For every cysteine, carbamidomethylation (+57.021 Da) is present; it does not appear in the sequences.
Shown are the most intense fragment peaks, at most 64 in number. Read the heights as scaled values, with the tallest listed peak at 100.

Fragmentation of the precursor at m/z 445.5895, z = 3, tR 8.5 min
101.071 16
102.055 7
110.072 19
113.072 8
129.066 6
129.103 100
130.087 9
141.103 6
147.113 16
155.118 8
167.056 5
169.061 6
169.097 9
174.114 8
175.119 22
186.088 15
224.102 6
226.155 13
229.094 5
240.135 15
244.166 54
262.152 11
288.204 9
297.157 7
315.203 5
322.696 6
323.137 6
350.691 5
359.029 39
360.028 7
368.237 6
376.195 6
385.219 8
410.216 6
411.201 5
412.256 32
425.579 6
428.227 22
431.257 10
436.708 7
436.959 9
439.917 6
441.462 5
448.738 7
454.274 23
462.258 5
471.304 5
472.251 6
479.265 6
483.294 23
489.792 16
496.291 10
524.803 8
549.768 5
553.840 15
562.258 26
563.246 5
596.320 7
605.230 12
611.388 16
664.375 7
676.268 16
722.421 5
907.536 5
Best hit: (+43.01)-GQKAPAQKAPAPK
Probability correct: 0.85
Monoisotopic mass: 1333.7466 Da | Mass error: +0.0 ppm | Share of listed intensity explained: 54% | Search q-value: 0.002 | Source protein: Large ribosomal subunit protein eL14 (RPL14, P50914) | Organism: Homo sapiens
Assigned peaks:
129.103,y1-H2O
244.166,y2
412.256,y4
483.294,y5
454.274,y9++
428.227,b4
611.388,y6
489.792,y10++
101.071,imm. Q
147.113,y1
240.135,int(APA)
553.840,y11++
226.155,y2-H2O
496.291,int(PAQKA)
130.087,y1-NH3
297.157,int(PAQ)
596.320,b6
410.216,b4-H2O
439.917,precursor-NH3+++
411.201,b4-NH3
229.094,b2
907.536,y9
462.258,b9++
315.203,y3
722.421,y7-NH3

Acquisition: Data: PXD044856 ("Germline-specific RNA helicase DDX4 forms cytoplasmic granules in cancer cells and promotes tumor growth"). Sample: Homo sapiens. Digest: trypsin. Recorded with HCD fragmentation (instrument: LTQ Orbitrap Elite).